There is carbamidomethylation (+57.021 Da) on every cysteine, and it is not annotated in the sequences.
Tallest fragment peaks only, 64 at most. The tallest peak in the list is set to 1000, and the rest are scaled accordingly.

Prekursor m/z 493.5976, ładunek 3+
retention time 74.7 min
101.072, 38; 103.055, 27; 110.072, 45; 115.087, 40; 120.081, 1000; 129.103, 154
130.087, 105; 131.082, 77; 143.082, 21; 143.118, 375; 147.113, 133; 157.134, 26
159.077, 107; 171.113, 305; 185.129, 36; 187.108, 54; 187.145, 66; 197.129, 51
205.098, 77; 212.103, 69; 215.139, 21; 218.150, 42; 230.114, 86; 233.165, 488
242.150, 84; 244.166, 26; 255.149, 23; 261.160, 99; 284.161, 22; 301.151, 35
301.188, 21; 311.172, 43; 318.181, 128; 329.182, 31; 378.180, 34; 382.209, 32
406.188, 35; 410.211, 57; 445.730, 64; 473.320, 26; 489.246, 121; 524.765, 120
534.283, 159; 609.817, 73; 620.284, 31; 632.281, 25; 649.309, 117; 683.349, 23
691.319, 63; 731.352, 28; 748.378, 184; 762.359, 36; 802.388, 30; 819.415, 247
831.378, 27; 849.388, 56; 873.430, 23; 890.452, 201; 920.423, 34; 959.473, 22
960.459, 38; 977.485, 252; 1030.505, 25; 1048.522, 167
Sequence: LFGLASAAVDRCAK
Confidence: near certain, 99%
PTMs: only the fixed ones | Molecular formula: C64H107N19O19S | Monoisotopic mass: 1477.7711 Da | Precursor mass error: -0.1 ppm | Share of listed intensity explained: 88% | Bond coverage: 13 of 13 | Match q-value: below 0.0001 | Taxon: Mus musculus | Residues whose order the peaks leave open: none
Peak labels:
101.072, 38 <unknown>; 103.055, 27 <unknown>; 110.072, 45 <unknown>; 115.087, 40 <internal AA-CO>; 120.081, 1000 <immonium F>; 129.103, 154 <y1-H2O>
130.087, 105 <y1-NH3>; 131.082, 77 <internal AS-CO>; 143.082, 21 <internal AA>; 143.118, 375 <internal GL-CO>; 147.113, 133 <y1>; 157.134, 26 <internal LA-CO>
159.077, 107 <internal AS>; 171.113, 305 <internal GL>; 185.129, 36 <internal LA>; 187.108, 54 <unknown>; 187.145, 66 <unknown>; 197.129, 51 <unknown>
205.098, 77 <internal FG>; 212.103, 69 <internal ASA-H2O>; 215.139, 21 <unknown>; 218.150, 42 <y2>; 230.114, 86 <internal ASA>; 233.165, 488 <a2>
242.150, 84 <internal GLA>; 244.166, 26 <unknown>; 255.149, 23 <unknown>; 261.160, 99 <b2>; 284.161, 22 <unknown>; 301.151, 35 <internal ASAA>
301.188, 21 <unknown>; 311.172, 43 <unknown>; 318.181, 128 <b3>; 329.182, 31 <internal GLAS>; 378.180, 34 <y3>; 382.209, 32 <unknown>
406.188, 35 <unknown>; 410.211, 57 <y7 2+>; 445.730, 64 <y8 2+>; 473.320, 26 <unknown>; 489.246, 121 <y9 2+>; 524.765, 120 <y10 2+>
534.283, 159 <y4>; 609.817, 73 <y12 2+>; 620.284, 31 <unknown>; 632.281, 25 <y5-NH3>; 649.309, 117 <y5>; 683.349, 23 <y13 2+>
691.319, 63 <unknown>; 731.352, 28 <y6-NH3>; 748.378, 184 <y6>; 762.359, 36 <unknown>; 802.388, 30 <y7-NH3>; 819.415, 247 <y7>
831.378, 27 <unknown>; 849.388, 56 <unknown>; 873.430, 23 <y8-NH3>; 890.452, 201 <y8>; 920.423, 34 <unknown>; 959.473, 22 <y9-H2O>
960.459, 38 <y9-NH3>; 977.485, 252 <y9>; 1030.505, 25 <y10-H2O>; 1048.522, 167 <y10>

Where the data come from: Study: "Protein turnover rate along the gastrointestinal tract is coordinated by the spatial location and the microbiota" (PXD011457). This sample is of Mus musculus origin. Sample details: fraction: SAX fraction pH 11. Enzyme used for proteolysis: trypsin. Fragmented using HCD.